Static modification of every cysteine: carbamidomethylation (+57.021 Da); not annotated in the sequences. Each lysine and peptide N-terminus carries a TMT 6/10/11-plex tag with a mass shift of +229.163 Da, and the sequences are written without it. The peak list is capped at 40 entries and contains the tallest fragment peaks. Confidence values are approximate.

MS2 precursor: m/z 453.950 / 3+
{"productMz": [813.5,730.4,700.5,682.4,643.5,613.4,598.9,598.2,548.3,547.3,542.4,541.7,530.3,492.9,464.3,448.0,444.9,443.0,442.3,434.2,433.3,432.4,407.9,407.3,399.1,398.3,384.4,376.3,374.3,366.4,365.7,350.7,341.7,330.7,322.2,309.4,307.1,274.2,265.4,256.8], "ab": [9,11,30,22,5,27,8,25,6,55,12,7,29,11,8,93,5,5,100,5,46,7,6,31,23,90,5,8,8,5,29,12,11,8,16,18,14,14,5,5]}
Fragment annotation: 376.3 is y1; 433.3 is y2; 547.3 is y3; 274.2 is y3++; 330.7 is y4++; 374.3 is y5++; 542.4 is b3; 613.4 is b4; 307.1 is b4++; 700.5 is b5; 350.7 is b5++; 813.5 is b6; 407.3 is b6++; 464.3 is b7++; 492.9 is b8++; 643.5 is y4-NH3; 730.4 is y5-NH3; 682.4 is b5-H2O; 341.7 is b5-H2O++; 398.3 is b6-H2O++; 530.3 is y8++ or y3-NH3; 448.0 is precursor-H2O+++; 434.2 is y2 isotope; 548.3 is y3 isotope
Candidate peptides:
  AQLASLNGK (0.99)
Chemical formula: C54[13C]8H108N14[15N]2O17 | Theoretical neutral mass: 1358.8287 Da | Bonds covered: 6 of 8 | Species: Homo sapiens | Neutral mass: 1358.828 Da

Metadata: Sample species: Homo sapiens. Recorded for this sample: fraction: 17. Proteolytic enzyme: trypsin. Mass spectrometer: Orbitrap Fusion Lumos. Fragmentation method: CID. Fragment tolerance: 0.5 m/z.